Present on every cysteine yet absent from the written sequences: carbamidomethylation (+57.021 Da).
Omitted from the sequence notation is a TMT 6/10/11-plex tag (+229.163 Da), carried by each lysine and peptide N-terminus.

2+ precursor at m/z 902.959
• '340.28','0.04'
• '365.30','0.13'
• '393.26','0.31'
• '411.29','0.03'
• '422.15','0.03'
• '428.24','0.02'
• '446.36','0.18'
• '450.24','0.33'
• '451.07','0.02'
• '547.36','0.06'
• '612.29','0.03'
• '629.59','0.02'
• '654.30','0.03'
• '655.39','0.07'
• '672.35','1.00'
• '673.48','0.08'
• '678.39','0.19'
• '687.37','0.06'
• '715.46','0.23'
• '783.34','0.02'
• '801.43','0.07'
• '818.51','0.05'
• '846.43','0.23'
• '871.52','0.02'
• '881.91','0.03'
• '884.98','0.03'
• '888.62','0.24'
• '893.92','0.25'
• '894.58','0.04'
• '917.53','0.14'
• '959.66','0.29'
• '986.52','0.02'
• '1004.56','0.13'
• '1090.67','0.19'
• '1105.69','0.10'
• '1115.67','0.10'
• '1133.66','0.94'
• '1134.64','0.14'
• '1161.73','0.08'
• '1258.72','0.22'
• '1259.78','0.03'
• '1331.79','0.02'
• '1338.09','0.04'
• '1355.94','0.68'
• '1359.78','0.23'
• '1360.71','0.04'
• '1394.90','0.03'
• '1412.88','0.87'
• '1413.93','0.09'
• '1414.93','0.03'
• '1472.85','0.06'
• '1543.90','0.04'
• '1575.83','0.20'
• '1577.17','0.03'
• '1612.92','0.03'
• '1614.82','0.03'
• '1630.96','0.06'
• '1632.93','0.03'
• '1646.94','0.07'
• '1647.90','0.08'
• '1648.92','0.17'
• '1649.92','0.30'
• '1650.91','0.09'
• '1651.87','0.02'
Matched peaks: y(4) = 446.36; y(6) +PE = 672.35; y(7) +E = 801.43; y(8) +S = 888.62; y(9) +A = 959.66; y(10) +M = 1090.67; y(11) +A = 1161.73; y(12) +P = 1258.72; y(13) +P = 1355.94; y(13)(2+) = 678.39; y(14) +G = 1412.88; b(1) +Y = 393.26; b(2) +G = 450.24; b(3) +P = 547.36; b(5) +PA = 715.46; b(6) +M = 846.43; b(7) +A = 917.53; b(8) +S = 1004.56; b(9) +E = 1133.66; b(11) +PE = 1359.78; b(12) +L = 1472.85; b(13) +A = 1543.90; b(14) +S = 1630.96; y(4)-H2O = 428.24; y(6)-H2O = 654.30; y(6)-NH3 = 655.39; y(8)-NH3 = 871.52; y(14)-H2O = 1394.90; b(8)-H2O = 986.52; b(9)-H2O = 1115.67; b(14)-H2O = 1612.92; a(1) = 365.30; a(5) = 687.37; a(6) = 818.51; a(9) = 1105.69; a(11) = 1331.79; precursor-H2O(2+) = 893.92; b(2) isotope = 451.07; y(6) isotope = 673.48; b(9) isotope = 1134.64; y(12) isotope = 1259.78; b(11) isotope = 1360.71; y(14) isotope = 1413.93
Proposed peptides:
* YGPPAMASEPELASR | almost certain
Modifications: only the fixed ones
Molecular formula: C76[13C]4H126N19[15N]O25S
Explained intensity: 86%
Cleavages seen: 13 of 14
Source protein: Ankyrin repeat protein (PAPYR_1403, A0ABQ8UXB8)
Protein positions: 427-441
Observed mass: 1803.903 Da

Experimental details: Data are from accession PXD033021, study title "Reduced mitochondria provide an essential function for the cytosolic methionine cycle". Species of origin: Paratrimastix pyriformis. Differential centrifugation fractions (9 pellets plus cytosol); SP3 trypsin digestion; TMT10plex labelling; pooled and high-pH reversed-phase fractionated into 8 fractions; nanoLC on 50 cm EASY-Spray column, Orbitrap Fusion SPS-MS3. Experimental condition: material: cells; tmt channels: differential centrifugation subcellular fractions (LOPIT). Protease for the digest: trypsin. Instrument: Orbitrap Fusion; fragmentation: CID. MS2 resolution: low (0.5 m/z tolerance).